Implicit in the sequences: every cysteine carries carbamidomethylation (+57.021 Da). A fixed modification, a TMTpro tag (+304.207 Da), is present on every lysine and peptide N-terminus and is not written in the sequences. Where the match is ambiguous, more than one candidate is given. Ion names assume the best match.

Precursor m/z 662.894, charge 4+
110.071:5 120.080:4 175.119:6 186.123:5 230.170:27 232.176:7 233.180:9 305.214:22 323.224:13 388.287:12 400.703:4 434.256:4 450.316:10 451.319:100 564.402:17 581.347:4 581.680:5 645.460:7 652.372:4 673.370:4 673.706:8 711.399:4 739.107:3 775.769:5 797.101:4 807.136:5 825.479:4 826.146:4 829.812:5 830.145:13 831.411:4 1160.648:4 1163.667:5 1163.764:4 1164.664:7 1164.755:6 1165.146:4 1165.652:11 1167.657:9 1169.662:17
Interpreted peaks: none made
Sequences that fit: no peptide assigned
Measured neutral mass: 2647.547 Da

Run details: Organism: Homo sapiens. Digestion was done with trypsin. Instrument: Orbitrap Exploris 480, HCD.